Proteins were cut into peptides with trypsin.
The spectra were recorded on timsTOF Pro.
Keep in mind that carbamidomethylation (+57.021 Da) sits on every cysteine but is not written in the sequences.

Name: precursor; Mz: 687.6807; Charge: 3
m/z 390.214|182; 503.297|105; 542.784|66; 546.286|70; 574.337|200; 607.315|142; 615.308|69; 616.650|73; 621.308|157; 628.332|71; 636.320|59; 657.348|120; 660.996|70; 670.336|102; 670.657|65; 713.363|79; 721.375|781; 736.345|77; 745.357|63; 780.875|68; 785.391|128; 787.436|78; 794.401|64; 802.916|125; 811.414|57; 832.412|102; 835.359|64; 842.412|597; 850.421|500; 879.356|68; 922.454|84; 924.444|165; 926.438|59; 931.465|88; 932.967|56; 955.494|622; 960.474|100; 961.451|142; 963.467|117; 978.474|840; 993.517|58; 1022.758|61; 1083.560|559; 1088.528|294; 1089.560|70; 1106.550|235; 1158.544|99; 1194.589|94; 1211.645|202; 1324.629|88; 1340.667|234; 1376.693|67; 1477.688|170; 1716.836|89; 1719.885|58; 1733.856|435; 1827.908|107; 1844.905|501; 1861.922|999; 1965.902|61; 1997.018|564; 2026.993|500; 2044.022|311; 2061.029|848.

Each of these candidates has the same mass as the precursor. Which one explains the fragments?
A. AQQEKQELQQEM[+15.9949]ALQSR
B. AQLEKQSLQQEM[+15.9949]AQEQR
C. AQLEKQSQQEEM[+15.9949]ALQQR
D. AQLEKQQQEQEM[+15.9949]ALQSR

Best fit: A

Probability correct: 99%
Peak identities:
y3	390.214
y4	503.297
y5	574.337
b6	713.363
y6	721.375
y13-NH3²⁺	794.401
y13²⁺	802.916
y7-H2O	832.412
b7	842.412
y7	850.421
y15-H2O²⁺	922.454
y15²⁺	931.465
b8	955.494
y8-H2O	960.474
y8-NH3	961.451
y8	978.474
b9	1083.560
y9-H2O	1088.528
y9	1106.550
b10-NH3	1194.589
b11	1340.667
y14-NH3	1716.836
y14	1733.856
y15-NH3	1844.905
y15	1861.922
prec	2061.029